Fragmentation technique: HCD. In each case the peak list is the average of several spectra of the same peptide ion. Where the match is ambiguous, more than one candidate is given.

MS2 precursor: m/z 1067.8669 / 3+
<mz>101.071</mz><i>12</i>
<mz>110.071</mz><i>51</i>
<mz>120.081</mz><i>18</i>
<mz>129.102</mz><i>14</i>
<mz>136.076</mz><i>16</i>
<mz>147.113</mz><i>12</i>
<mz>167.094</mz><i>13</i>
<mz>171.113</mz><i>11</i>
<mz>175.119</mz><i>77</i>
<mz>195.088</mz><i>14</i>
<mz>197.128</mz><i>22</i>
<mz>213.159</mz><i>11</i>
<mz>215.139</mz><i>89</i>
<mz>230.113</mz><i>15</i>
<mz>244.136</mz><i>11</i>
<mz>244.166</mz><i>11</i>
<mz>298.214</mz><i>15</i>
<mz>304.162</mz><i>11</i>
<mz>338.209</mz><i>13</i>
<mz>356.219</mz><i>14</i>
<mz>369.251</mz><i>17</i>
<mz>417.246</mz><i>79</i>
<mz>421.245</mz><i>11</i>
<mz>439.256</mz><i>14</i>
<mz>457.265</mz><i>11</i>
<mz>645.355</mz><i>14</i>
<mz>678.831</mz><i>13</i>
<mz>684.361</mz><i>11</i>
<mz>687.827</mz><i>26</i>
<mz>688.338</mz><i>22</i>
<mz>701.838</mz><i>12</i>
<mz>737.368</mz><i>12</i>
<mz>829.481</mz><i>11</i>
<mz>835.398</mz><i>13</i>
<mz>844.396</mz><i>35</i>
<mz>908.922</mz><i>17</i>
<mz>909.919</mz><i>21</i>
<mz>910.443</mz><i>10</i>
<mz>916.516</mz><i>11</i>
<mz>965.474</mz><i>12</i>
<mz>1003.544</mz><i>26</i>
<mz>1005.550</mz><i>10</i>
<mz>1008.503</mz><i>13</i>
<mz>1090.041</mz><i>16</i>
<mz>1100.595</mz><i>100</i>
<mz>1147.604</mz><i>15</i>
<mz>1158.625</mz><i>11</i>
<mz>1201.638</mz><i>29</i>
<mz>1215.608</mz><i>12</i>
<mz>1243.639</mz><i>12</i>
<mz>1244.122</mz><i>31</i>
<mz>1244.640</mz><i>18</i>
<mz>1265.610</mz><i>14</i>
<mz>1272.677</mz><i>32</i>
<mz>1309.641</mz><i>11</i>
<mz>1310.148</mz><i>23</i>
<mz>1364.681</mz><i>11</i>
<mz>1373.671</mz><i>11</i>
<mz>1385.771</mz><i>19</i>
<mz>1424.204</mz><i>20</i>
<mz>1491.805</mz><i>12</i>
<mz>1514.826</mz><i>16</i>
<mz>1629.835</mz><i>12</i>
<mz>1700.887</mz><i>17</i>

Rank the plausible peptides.
ELLTQMGHLYGHVADELATPSSAILDIER with a sodium ion in place of a proton (+21.982 Da); the site is not settled
Match confidence: very high

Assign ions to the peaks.
101.07 → Q immonium
110.07 → H immonium
136.08 → Y immonium
167.09 → int. GH-CO
171.11 → int. VA
175.12 → y1+
195.09 → int. GH
197.13 → int. LT-H2O
215.14 → int. LT
230.11 → int. TQ
298.21 → int. AIL
304.16 → y2+
417.25 → y3+
645.36 → y5+
701.84 → b12++
829.48 → y7+
835.40 → b15-H2O++
844.40 → b15++
908.92 → b16++
916.52 → y8+
965.47 → b17++
1003.54 → y9+
1100.60 → y10+
1201.64 → y11+
1265.61 → b11+
1272.68 → y12+
1385.77 → y13+
1514.83 → y14+
1629.84 → y15+
1700.89 → y16+

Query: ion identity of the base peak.
The signal at m/z 1100.595 is annotated y10+: the last 10 residues (PSSAILDIER), charge 1+.

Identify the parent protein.
Aspartate-semialdehyde dehydrogenase (asd, P0A9Q9), residues 174 to 202.